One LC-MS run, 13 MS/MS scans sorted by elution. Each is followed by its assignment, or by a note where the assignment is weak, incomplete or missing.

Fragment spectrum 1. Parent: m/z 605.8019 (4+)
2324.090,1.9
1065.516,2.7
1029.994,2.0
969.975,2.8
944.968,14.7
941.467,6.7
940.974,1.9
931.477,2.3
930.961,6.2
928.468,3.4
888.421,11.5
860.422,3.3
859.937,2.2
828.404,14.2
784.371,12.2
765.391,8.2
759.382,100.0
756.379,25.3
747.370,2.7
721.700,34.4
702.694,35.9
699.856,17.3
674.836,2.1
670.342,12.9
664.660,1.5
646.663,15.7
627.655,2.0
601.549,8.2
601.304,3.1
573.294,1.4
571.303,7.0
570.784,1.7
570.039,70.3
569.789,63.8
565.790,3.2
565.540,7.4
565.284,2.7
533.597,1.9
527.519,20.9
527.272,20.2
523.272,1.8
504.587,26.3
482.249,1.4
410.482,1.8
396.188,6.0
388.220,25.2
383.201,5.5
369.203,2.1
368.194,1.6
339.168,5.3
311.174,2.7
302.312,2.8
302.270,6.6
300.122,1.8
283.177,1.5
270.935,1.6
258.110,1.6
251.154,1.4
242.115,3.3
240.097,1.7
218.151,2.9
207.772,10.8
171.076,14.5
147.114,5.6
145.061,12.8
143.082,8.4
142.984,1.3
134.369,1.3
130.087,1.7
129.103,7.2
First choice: GSP[+15.9949]GPAGPKGSP[+15.9949]GEAGRP[+15.9949]GEAGLP[+15.9949]GAK, probability 75%
Annotated peaks: 129.103 = y1-H2O; 130.087 = y1-NH3; 143.082 = int P[+15.9949]G-CO; 145.061 = b2; 147.114 = y1; 171.076 = int P[+15.9949]G; 218.151 = y2; 240.097 = b3-H2O; 242.115 = int P[+15.9949]GA; 251.154 = y5++; 258.110 = b3; 283.177 = int GPK; 300.122 = int P[+15.9949]GE; 339.168 = int P[+15.9949]GPA; 383.201 = b9++; 388.220 = y4; 396.188 = int P[+15.9949]GPAG; 504.587 = y16+++; 533.597 = y17+++; 569.789 = y25++++; 570.039 = y25++++ isotope; 571.303 = y12++; 601.304 = prec-H2O++++; 601.549 = prec-NH3++++; 627.655 = y20+++; 646.663 = y21+++; 670.342 = y22+++; 699.856 = y15++; 702.694 = y23+++; 721.700 = y24+++; 756.379 = y16++; 759.382 = y25+++; 765.391 = b9; 828.404 = y18++; 928.468 = y10; 940.974 = y20++

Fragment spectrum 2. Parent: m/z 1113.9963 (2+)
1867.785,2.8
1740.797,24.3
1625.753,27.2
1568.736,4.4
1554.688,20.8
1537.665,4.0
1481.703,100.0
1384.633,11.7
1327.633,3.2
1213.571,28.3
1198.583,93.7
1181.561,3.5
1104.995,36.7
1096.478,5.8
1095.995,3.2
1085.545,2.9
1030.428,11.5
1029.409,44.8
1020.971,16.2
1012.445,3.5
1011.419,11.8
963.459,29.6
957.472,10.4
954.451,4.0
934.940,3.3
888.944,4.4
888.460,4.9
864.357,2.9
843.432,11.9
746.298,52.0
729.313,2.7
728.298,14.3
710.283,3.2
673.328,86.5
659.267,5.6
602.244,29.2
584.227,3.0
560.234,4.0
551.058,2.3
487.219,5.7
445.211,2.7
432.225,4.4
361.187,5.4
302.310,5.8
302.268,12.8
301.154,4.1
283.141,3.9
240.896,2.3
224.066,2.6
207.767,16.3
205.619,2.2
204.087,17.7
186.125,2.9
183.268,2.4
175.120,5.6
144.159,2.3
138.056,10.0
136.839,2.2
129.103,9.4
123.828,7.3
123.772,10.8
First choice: GEDGKDGSPGEP[+15.9949]GANGLP[+15.9949]GAAGER, probability 75%
Annotated peaks: 175.120 = y1; 186.125 = int GK; 301.154 = int DGK; 361.187 = y3; 432.225 = y4; 487.219 = b5; 584.227 = b6-H2O; 602.244 = b6; 659.267 = b7; 673.328 = y7; 728.298 = b8-H2O; 746.298 = b8; 843.432 = y9; 934.940 = y20++; 954.451 = y21-H2O++; 957.472 = y10; 963.459 = y21++; 1011.419 = b11-H2O; 1012.445 = y22-NH3++; 1020.971 = y22++; 1029.409 = b11; 1085.545 = y12; 1104.995 = prec-H2O++; 1181.561 = y13-NH3; 1198.583 = y13; 1327.633 = y14; 1384.633 = y15; 1481.703 = y16; 1537.665 = b17-NH3; 1554.688 = b17; 1568.736 = y17; 1625.753 = y18; 1740.797 = y19

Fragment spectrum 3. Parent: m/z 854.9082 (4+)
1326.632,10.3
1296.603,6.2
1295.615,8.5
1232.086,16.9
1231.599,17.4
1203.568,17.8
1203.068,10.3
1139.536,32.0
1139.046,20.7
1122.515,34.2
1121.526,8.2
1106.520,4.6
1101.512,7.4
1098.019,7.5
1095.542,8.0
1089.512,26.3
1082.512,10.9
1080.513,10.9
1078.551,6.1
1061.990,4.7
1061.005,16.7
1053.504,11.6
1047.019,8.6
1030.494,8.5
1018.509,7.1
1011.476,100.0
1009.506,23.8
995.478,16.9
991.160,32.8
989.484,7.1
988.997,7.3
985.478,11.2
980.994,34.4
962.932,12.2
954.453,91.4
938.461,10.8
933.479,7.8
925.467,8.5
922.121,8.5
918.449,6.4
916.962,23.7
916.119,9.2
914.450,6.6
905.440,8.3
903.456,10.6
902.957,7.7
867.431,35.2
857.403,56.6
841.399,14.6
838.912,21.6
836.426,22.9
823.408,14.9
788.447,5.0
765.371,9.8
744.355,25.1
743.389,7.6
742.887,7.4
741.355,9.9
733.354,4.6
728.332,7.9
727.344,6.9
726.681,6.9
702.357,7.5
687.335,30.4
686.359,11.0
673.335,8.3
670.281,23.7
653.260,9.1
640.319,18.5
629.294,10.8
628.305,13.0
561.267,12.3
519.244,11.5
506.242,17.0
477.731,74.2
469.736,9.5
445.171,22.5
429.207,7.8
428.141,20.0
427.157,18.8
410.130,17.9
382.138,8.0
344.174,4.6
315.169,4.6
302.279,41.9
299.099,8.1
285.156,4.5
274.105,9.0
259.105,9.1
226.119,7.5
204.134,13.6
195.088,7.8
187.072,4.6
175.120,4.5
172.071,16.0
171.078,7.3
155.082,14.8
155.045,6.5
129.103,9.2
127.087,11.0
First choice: GLVGEPGPAGSKGESGN[+0.9840]KGEPGSAGPQGPPGPSGEEGK via the M+2 peak, probability 30% or GLVGEPGPAGSKGESGNKGEPGSAGPQGPPGPSGEEGK via the M+3 peak, probability 30%
Annotated peaks, taking the likeliest candidate: 129.103 = y1-H2O; 204.134 = y2; 226.119 = int GPA; 274.105 = int GES; 315.169 = y3-H2O; 429.207 = y9++; 477.731 = y10++; 506.242 = y11++; 519.244 = y5; 561.267 = y12-H2O++; 857.403 = y9; 905.440 = b20++; 954.453 = y10; 1011.476 = y11; 1121.526 = y12-H2O; 1122.515 = y12-NH3; 1139.536 = y12

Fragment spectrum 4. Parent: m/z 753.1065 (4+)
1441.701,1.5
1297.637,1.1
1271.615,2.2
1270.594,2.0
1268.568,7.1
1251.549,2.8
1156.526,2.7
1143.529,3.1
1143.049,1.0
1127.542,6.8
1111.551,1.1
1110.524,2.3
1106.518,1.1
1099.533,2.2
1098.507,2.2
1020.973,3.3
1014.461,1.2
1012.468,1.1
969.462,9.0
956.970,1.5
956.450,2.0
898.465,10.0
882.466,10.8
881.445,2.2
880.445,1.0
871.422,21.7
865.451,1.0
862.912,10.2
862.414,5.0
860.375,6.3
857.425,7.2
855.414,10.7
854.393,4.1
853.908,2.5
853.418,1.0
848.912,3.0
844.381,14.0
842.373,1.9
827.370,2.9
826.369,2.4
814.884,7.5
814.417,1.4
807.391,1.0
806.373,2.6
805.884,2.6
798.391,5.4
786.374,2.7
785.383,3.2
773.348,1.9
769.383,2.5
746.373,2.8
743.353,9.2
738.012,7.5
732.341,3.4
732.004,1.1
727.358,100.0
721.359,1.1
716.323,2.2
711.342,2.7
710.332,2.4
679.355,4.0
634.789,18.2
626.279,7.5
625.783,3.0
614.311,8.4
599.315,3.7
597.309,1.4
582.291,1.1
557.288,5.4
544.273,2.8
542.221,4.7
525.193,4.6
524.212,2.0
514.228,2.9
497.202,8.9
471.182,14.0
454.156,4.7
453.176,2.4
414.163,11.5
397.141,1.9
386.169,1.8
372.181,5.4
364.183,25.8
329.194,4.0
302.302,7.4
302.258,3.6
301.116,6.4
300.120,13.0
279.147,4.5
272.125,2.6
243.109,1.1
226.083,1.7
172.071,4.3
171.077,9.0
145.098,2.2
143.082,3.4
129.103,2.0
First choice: no reliable match

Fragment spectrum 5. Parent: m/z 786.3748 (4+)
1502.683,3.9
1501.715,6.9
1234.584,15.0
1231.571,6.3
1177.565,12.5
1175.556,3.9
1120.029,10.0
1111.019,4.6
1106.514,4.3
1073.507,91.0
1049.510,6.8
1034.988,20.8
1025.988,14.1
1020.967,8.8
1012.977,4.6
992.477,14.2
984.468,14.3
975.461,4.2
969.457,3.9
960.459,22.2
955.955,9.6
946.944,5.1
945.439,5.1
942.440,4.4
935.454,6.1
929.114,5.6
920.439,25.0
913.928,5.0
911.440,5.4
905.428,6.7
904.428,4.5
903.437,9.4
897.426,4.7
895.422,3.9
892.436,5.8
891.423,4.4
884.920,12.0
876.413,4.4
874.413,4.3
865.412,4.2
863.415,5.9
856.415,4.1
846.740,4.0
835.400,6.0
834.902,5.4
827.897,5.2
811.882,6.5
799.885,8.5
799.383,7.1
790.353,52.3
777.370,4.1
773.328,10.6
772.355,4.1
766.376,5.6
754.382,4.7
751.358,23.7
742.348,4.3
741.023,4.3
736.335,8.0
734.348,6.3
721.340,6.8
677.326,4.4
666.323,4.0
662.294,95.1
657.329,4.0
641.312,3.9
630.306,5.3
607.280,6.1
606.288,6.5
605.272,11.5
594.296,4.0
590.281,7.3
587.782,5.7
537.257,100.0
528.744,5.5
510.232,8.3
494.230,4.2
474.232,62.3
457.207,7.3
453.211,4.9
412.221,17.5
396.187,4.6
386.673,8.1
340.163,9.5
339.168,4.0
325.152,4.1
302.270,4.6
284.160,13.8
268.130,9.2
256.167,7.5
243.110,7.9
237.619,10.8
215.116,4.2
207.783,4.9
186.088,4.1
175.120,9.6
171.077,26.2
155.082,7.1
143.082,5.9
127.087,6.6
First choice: no peptide assigned

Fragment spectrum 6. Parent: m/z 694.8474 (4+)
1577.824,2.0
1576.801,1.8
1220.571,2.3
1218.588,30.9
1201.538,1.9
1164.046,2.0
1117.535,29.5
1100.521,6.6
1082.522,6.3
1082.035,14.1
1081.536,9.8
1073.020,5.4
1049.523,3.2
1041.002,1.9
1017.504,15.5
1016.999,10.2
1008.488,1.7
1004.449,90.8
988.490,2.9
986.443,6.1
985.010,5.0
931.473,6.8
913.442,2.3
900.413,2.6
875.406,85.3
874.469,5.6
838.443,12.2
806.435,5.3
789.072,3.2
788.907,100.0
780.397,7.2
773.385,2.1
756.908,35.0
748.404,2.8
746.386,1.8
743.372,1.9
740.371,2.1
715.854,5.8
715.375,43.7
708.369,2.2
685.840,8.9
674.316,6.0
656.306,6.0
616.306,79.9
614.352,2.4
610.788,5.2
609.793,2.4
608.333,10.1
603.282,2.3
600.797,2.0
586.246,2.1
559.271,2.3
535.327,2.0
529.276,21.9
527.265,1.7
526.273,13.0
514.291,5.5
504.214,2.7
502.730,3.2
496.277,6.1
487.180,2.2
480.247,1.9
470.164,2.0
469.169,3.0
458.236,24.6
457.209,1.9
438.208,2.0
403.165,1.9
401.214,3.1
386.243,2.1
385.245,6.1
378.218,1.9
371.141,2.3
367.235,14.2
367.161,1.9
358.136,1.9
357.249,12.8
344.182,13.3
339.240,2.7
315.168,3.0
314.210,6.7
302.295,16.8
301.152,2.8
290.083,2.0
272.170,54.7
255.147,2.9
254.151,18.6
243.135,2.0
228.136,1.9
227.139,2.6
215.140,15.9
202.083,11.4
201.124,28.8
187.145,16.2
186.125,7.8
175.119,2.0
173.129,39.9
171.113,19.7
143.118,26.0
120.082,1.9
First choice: SLLSNVEGDN[+0.9840]AVPM[+15.9949]QHNNRPTQPLK, probability 60% or SLLSNVEGDN[+0.9840]AVPMQHNNRP[+15.9949]TQPLK, probability 15% or SLLSNVEGDNAVPM[+15.9949]QHNNRPTQPLK via the M+1 peak, probability 5%
Annotated peaks, taking the likeliest candidate: 173.129 = a2; 201.124 = b2; 301.152 = int SNV; 314.210 = b3; 315.168 = int LSN; 339.240 = y3-H2O; 357.249 = y3; 526.273 = y13+++; 614.352 = b6; 740.371 = y12++; 756.908 = y13-CH4SO++; 780.397 = y13-NH3++; 788.907 = y13++; 838.443 = y14++; 931.473 = y16++; 1008.488 = y18-H2O++; 1017.504 = y18++; 1073.020 = y19-H2O++; 1082.035 = y19++; 1576.801 = y13

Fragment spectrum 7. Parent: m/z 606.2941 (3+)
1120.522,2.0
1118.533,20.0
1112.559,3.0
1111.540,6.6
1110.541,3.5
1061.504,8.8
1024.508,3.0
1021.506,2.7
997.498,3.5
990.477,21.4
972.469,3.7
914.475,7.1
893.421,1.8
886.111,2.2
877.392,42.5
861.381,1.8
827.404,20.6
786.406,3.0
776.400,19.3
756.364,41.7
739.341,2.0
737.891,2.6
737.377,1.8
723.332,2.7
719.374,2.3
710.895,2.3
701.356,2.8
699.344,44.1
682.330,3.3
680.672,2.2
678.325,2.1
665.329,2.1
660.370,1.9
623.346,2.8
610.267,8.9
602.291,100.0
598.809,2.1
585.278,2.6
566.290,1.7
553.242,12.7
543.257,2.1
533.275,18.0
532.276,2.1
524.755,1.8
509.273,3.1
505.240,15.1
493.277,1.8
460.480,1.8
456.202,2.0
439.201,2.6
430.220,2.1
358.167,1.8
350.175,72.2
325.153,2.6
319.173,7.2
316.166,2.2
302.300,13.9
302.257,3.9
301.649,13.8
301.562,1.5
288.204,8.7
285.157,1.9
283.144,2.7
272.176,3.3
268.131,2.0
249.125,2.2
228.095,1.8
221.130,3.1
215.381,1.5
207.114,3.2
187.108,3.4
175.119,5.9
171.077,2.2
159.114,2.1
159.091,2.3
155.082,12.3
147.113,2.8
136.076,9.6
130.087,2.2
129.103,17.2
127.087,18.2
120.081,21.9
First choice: GPP[+15.9949]GPMGPP[+15.9949]GLAGPPGESGR, probability 70%
Annotated peaks: 127.087 = a2; 155.082 = b2; 171.077 = int P[+15.9949]G; 175.119 = y1; 268.131 = b3; 301.649 = y6++; 319.173 = y3; 325.153 = b4; 350.175 = y7++; 505.240 = y5; 509.273 = int PP[+15.9949]GLAG; 553.242 = b6; 602.291 = y6; 610.267 = b7; 699.344 = y7; 739.341 = y8-NH3; 756.364 = y8; 827.404 = y9; 877.392 = b10; 972.469 = b11-H2O; 990.477 = b11; 997.498 = y11; 1061.504 = b12; 1118.533 = b13

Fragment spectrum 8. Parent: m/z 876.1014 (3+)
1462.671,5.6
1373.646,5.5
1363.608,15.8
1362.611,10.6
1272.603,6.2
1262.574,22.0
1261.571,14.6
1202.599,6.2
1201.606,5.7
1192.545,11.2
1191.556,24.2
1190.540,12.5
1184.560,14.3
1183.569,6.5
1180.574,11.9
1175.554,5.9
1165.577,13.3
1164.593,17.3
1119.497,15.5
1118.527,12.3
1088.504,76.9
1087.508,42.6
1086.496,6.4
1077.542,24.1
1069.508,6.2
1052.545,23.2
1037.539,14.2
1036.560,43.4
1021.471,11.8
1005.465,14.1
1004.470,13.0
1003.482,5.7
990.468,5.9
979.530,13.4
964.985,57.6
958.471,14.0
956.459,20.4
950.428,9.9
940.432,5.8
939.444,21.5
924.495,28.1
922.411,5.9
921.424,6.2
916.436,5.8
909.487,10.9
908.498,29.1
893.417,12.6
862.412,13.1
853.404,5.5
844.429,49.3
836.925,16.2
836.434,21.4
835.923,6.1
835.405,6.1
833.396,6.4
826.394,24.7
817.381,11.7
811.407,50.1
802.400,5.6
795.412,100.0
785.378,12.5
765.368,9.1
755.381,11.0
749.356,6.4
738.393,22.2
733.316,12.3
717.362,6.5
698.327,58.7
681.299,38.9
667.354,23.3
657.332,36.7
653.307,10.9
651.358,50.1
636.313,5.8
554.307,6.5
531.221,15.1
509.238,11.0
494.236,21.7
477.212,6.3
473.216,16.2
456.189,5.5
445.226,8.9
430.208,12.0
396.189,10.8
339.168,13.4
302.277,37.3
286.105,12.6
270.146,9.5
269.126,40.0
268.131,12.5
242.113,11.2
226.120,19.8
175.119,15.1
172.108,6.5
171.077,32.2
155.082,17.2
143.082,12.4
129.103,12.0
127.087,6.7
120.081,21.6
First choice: unidentified

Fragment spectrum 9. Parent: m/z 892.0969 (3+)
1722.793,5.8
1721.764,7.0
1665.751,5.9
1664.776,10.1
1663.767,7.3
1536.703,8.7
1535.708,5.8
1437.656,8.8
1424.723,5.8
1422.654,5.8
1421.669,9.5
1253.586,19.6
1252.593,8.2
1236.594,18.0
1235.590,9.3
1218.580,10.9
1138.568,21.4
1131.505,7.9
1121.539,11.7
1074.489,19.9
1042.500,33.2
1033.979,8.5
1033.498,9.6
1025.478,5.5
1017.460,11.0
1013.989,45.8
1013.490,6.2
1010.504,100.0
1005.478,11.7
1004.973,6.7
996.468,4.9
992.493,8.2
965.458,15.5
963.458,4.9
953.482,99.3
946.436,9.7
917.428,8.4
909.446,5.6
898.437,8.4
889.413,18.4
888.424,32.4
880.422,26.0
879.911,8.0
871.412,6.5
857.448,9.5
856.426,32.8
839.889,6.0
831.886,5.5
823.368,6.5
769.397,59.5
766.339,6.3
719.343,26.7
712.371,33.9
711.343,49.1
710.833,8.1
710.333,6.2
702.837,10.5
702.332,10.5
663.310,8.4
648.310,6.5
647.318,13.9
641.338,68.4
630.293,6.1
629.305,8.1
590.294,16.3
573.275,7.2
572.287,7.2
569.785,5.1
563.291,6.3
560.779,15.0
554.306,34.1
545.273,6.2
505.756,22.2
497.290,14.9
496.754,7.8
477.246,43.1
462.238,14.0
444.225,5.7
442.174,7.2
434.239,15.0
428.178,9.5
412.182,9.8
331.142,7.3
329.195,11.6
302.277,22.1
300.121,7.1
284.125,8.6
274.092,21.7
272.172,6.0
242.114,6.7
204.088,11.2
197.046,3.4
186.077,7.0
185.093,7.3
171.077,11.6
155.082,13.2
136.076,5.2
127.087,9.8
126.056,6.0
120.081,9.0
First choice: GFTGLQ[+0.9840]GLPGPPGPSGDQGASGPAGPSGPR, probability 40% or GFTGLQGLPGPPGPSGDQGASGPAGPSGPR via the M+1 peak, probability 15%
Annotated peaks, taking the likeliest candidate: 120.081 = imm F; 242.114 = int GPS; 272.172 = y2; 329.195 = y3; 477.246 = y11++; 496.754 = y12-H2O++; 505.756 = y12++; 560.779 = y13-H2O++; 569.785 = y13++; 641.338 = y7; 953.482 = y11; 992.493 = y12-H2O; 1010.504 = y12; 1121.539 = y13-NH3; 1138.568 = y13; 1235.590 = y28++; 1253.586 = y14; 1664.776 = b18

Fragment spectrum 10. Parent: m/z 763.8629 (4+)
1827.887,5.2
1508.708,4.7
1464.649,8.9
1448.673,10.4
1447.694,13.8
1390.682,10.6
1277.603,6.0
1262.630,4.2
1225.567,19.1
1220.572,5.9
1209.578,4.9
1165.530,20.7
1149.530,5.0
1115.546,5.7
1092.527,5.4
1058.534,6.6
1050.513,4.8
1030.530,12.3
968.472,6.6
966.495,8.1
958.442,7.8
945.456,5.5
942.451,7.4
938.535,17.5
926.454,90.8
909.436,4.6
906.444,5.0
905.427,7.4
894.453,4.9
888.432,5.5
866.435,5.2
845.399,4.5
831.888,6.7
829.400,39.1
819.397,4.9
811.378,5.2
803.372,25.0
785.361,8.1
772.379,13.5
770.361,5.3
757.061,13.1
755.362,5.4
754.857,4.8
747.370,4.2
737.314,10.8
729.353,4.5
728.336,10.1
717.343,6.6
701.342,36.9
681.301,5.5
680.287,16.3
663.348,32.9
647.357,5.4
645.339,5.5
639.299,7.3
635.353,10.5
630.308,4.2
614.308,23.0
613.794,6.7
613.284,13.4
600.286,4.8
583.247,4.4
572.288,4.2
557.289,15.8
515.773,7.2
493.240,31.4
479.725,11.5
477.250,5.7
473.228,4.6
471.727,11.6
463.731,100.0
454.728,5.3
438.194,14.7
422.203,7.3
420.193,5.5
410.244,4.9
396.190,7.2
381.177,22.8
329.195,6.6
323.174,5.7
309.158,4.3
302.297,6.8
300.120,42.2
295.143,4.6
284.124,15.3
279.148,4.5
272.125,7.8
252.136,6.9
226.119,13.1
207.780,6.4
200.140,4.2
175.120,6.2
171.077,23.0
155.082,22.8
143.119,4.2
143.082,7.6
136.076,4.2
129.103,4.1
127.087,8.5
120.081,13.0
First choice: GLP[+15.9949]GPPGAP[+15.9949]GPQGFQGPPGEP[+15.9949]GEPGASGPMGPR, probability 50% or GLPGPP[+15.9949]GAP[+15.9949]GPQGFQGPPGEP[+15.9949]GEPGASGPMGPR, probability 15%
Annotated peaks, taking the likeliest candidate: 120.081 = imm F; 127.087 = int GP-CO; 143.082 = int P[+15.9949]G-CO; 143.119 = a2; 155.082 = int GP; 171.077 = int P[+15.9949]G; 175.120 = y1; 226.119 = int PQ; 252.136 = int GPP; 279.148 = y5++; 284.124 = int PGE; 300.120 = int GEP[+15.9949]; 309.158 = int GPPG; 323.174 = b4-H2O; 329.195 = y3; 381.177 = int PPGE; 396.190 = int P[+15.9949]GPQ; 422.203 = int P[+15.9949]GPPG; 454.728 = y10-H2O++; 463.731 = y10++; 493.240 = int P[+15.9949]GPPGA; 557.289 = y5; 613.284 = y13++; 614.308 = y6; 635.353 = a8; 645.339 = b8-H2O; 663.348 = b8; 701.342 = y7; 754.857 = y16++; 755.362 = y8-NH3; 772.379 = y8; 803.372 = y17++; 811.378 = y9-H2O; 829.400 = y9; 831.888 = y18++; 909.436 = y10-NH3; 926.454 = y10; 1030.530 = a12; 1058.534 = b12; 1115.546 = b13; 1225.567 = y13; 1262.630 = b14; 1390.682 = b15; 1447.694 = b16; 1827.887 = b20

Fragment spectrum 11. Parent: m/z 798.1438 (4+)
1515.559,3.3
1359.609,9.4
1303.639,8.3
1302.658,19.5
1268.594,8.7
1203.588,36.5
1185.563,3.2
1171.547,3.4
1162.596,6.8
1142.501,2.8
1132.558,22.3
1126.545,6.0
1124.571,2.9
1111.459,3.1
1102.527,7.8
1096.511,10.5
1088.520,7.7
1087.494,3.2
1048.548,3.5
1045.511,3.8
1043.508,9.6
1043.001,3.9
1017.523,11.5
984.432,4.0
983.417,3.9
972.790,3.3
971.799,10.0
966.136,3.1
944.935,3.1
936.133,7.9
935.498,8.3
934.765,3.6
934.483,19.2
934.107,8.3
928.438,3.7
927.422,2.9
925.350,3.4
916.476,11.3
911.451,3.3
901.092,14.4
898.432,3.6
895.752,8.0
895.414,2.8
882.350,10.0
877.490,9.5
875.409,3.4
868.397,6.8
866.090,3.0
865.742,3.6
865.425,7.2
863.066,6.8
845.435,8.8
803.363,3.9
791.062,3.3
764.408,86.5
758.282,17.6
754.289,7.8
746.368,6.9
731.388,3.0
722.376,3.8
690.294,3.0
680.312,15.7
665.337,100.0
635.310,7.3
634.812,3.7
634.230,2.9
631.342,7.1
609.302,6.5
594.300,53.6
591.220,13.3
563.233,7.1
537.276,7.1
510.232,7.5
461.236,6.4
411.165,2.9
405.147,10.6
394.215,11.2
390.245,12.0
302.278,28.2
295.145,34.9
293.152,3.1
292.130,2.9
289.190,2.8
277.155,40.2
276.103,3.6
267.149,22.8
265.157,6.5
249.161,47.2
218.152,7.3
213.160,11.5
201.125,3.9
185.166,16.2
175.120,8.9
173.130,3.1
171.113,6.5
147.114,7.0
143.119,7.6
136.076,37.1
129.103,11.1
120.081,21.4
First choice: YLIVVTDGHP[+15.9949]LEGYKEPC[+57.0215]GGLEDAVNEAK, probability 30%
Annotated peaks: 129.103 = y1-H2O; 136.076 = imm Y; 147.114 = y1; 201.125 = y2-NH3; 218.152 = y2; 249.161 = a2; 277.155 = b2; 390.245 = b3; 411.165 = int TDGH; 461.236 = y4; 631.342 = y6; 680.312 = y13++; 746.368 = y7; 875.409 = y8; 901.092 = y25+++; 934.107 = y26+++; 971.799 = y27+++; 1045.511 = y10; 1087.494 = y20-H2O++; 1096.511 = y20++; 1102.527 = y11; 1359.609 = y13

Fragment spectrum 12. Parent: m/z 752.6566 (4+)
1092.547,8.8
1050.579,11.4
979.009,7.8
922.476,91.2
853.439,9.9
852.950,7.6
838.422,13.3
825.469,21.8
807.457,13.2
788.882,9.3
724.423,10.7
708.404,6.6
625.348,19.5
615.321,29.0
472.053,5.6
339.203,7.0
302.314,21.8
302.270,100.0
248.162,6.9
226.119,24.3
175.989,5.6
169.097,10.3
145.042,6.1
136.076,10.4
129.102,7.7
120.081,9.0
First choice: VPSVEIVTPQLPAVEIEEGRLEMIETK via the M+1 peak, probability 85%
PTMs: none | Organism: Homo sapiens
Annotated peaks: 129.102 = y1-H2O; 169.097 = int PA; 226.119 = int PQ; 248.162 = y2; 339.203 = int PQL; 615.321 = y16+++; 625.348 = b6; 724.423 = b7; 807.457 = b8-H2O; 825.469 = b8; 838.422 = y14++; 922.476 = y16++; 979.009 = y17++; 1050.579 = b10

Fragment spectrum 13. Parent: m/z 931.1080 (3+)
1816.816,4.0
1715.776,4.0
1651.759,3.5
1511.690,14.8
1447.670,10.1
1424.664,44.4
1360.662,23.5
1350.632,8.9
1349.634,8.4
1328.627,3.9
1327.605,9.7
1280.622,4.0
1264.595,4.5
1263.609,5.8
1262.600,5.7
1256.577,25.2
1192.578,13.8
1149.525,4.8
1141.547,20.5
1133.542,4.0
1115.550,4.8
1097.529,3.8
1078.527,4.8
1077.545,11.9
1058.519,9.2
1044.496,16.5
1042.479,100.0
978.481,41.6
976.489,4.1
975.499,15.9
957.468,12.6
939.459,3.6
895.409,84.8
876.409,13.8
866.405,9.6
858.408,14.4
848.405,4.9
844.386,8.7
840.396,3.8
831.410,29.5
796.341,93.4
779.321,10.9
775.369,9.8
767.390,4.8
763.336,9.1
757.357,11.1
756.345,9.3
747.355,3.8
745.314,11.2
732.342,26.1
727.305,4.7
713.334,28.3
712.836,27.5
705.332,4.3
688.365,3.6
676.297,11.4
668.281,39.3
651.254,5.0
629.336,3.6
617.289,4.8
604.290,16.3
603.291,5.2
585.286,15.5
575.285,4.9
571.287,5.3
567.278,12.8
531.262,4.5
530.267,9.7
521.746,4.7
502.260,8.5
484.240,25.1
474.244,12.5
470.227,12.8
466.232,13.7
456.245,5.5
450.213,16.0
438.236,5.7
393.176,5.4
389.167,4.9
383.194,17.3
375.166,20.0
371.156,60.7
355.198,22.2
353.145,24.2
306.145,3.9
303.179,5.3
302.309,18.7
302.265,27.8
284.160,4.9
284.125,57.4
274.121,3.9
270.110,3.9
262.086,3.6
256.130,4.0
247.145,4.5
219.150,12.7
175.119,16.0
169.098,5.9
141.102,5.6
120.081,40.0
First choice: ESATITC[+57.0215]LVTGFSPADVFVQW[+31.9898]M[+15.9949]QR, probability 90%
PTMs: carbamidomethylation on C7, dioxidation on W21 and oxidation on M22
Annotated peaks: 120.081 = imm F; 141.102 = int PA-CO; 169.098 = int PA; 175.119 = y1; 219.150 = int VF-CO; 247.145 = int VF; 256.130 = int SPA; 262.086 = int TC[+57.0215]; 270.110 = b3-H2O; 274.121 = int C[+57.0215]L; 284.125 = int PAD; 303.179 = y2; 306.145 = int TGF; 371.156 = b4-H2O; 383.194 = int PADV; 389.167 = b4; 393.176 = int TGFS; 450.213 = y3; 484.240 = b5-H2O; 502.260 = b5; 521.746 = y7++; 571.287 = y8++; 585.286 = b6-H2O; 603.291 = b6; 651.254 = y4-NH3; 668.281 = y4; 712.836 = y11++; 713.334 = y11++ isotope; 732.342 = y5-CH4SO; 745.314 = b7-H2O; 747.355 = y12-H2O++; 756.345 = y12++; 763.336 = b7; 779.321 = y5-NH3; 796.341 = y5; 831.410 = y6-CH4SO; 858.408 = y14++; 876.409 = b8; 895.409 = y6; 957.468 = b9-H2O; 975.499 = b9; 978.481 = y7-CH4SO; 1042.479 = y7; 1058.519 = b10-H2O; 1077.545 = y8-CH4SO; 1115.550 = b11-H2O; 1133.542 = b11; 1141.547 = y8; 1192.578 = y9-CH4SO; 1256.577 = y9; 1262.600 = b12-H2O; 1263.609 = y10-CH4SO; 1280.622 = b12; 1327.605 = y10; 1349.634 = b13-H2O; 1350.632 = b13-H2O isotope; 1360.662 = y11-CH4SO; 1424.664 = y11; 1511.690 = y12; 1715.776 = y14; 1816.816 = y15

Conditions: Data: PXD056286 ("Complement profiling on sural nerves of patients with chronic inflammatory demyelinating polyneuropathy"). Taxonomy: Homo sapiens. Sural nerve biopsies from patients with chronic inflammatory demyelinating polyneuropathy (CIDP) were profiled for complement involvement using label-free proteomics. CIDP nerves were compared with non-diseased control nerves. Sample details: material: sural nerve. Proteins were proteolysed with trypsin. Acquisition details: instrument Q Exactive HF, fragmentation HCD.